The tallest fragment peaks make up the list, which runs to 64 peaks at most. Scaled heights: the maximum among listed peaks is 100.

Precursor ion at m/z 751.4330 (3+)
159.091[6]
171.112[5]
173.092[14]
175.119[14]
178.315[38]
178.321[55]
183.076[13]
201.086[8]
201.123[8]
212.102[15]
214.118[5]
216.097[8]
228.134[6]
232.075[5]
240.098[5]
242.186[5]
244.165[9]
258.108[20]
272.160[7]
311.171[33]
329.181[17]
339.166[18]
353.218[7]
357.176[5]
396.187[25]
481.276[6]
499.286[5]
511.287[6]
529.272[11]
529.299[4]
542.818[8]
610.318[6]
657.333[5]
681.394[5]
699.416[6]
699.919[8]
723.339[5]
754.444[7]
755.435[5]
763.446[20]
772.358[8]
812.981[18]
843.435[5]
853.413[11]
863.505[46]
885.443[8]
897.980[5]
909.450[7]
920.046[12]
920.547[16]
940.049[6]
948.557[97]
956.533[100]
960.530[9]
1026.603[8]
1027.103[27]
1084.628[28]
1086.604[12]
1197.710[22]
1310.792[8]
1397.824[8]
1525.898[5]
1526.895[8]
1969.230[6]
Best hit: EAGVGLTVQSLLKPMQQILAR
Confidence: 0.99
Other possibilities: n/a
Molecular formula: C99H174N28O29S
Precursor mass error: +2.2 ppm
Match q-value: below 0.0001
Observed mass: 2251.277 Da
Peak labels:
159.091[6] <none>
171.112[5] <GL internal>
173.092[14] <a(2)>
175.119[14] <y(1)>
178.315[38] <none>
178.321[55] <none>
183.076[13] <b(2)-H2O>
201.086[8] <b(2)>
201.123[8] <TV internal>
212.102[15] <none>
214.118[5] <GVG internal>
216.097[8] <QS internal>
228.134[6] <VQ internal>
232.075[5] <none>
240.098[5] <b(3)-H2O>
242.186[5] <LK internal>
244.165[9] <none>
258.108[20] <b(3)>
272.160[7] <GLT internal>
311.171[33] <none>
329.181[17] <a(4)>
339.166[18] <b(4)-H2O>
353.218[7] <none>
357.176[5] <b(4)>
396.187[25] <b(5)-H2O>
481.276[6] <none>
499.286[5] <none>
511.287[6] <none>
529.272[11] <none>
529.299[4] <none>
542.818[8] <y(9)++>
610.318[6] <b(7)-H2O>
657.333[5] <none>
681.394[5] <none>
699.416[6] <y(12)++>
699.919[8] <y(12)++ iso1>
723.339[5] <none>
754.444[7] <y(13)-H2O++>
755.435[5] <none>
763.446[20] <y(13)++>
772.358[8] <none>
812.981[18] <y(14)++>
843.435[5] <none>
853.413[11] <none>
863.505[46] <y(15)++>
885.443[8] <none>
897.980[5] <none>
909.450[7] <none>
920.046[12] <y(16)++>
920.547[16] <y(16)++ iso1>
940.049[6] <y(17)-NH3++>
948.557[97] <y(17)++>
956.533[100] <y(8)>
960.530[9] <none>
1026.603[8] <y(19)++>
1027.103[27] <none>
1084.628[28] <y(9)>
1086.604[12] <none>
1197.710[22] <y(10)>
1310.792[8] <y(11)>
1397.824[8] <y(12)>
1525.898[5] <y(13)>
1526.895[8] <y(13) iso1>
1969.230[6] <none>

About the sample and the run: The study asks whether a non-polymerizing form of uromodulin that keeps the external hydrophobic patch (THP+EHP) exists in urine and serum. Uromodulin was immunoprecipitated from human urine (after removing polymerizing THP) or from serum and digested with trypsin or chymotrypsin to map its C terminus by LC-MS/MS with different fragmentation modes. Recorded for this sample: organism: Homo sapiens; method: Orbitrap Fusion Lumos, trypsin digest, EThcD. The peptides result from digestion with trypsin. MS2 fragmentation method: HCD.